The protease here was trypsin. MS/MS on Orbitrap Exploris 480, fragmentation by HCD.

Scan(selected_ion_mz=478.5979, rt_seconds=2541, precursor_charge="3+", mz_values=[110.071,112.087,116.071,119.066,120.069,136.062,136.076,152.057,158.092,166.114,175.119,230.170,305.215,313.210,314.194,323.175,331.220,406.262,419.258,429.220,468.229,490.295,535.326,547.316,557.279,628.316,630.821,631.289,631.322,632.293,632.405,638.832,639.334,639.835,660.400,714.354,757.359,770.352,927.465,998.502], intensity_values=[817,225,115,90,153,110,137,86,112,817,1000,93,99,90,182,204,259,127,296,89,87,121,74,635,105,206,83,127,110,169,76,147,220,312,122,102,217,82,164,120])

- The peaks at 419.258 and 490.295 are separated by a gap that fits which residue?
  The peaks are 71.037 apart, matching alanine (A) with residue mass 71.037.

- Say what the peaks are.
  [(175.119, "y1 +R"), (331.220, "y2 +R"), (166.114, "y2++"), (323.175, "y5++ +AQD"), (419.258, "b1 +[+304.2071]-N"), (490.295, "b2 +A"), (547.316, "b3 +G"), (660.400, "b4 +I"), (158.092, "y1-NH3"), (313.210, "y2-H2O"), (314.194, "y2-NH3"), (429.220, "y3-NH3"), (557.279, "y4-NH3"), (628.316, "y5-NH3"), (757.359, "y6-NH3"), (927.465, "y8-NH3"), (998.502, "y9-NH3"), (632.405, "a4"), (112.087, "imm. R-NH3"), (305.215, "tag ion")]

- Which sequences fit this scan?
  [+304.2071]-NAGIEAQDRR (0.99)

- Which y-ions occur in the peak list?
  y1, y2 and y5.

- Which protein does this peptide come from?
  Isoform 2 of Synaptopodin (SYNPO, Q8N3V7-2), residues 670 to 679.

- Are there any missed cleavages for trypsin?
  The peptide has 1, after R9.

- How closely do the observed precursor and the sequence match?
  Since the calculated m/z is 478.5975, the error works out to +0.8 ppm.